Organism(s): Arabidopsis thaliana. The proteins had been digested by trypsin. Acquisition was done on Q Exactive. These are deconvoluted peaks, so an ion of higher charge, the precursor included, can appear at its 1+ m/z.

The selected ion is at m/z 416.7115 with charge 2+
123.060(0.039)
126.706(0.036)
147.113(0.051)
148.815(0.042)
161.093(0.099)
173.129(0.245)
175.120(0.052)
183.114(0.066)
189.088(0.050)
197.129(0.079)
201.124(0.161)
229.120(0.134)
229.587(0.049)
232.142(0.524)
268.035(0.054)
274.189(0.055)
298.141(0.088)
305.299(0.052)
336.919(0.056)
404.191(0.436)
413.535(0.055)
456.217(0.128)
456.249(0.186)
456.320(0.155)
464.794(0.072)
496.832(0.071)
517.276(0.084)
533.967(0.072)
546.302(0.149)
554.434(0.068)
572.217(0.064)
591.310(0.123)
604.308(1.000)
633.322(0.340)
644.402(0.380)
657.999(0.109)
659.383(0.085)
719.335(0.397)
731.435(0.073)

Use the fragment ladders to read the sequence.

The precursor appears at m/z 416.7115 with charge 2+; its neutral mass is 831.408 Da.

y ions, from the C-terminus, starting at water plus a proton (19.018):
y1 175.120: +156.102 = R
y2 232.142: +57.022 = G
y4 404.191: +172.049 = a gap that may be D + G (this step gives no order)
y5 517.276: +113.085 = L/I
y6 604.308: +87.032 = S
y7 719.335: +115.027 = D
Step from the last y ion to MH+: 113.08 = L/I

Together the steps give LDSL<gap 172.049>GR, with each open stretch written as its mass. L = Leu or Ile.

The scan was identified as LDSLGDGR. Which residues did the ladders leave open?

- GD: calculated 172.048, observed 172.049
Its calculated mass is 831.409 Da, and the precursor gives 831.408.

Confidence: firm
Assignments: 175.120 [y1 +R], 232.142 [y2 +G], 404.191 [y4 +GD], 517.276 [y5 +L], 604.308 [y6 +S], 719.335 [y7 +D], 229.120 [b2 +LD], 298.141 [b3-H2O], 201.124 [a2]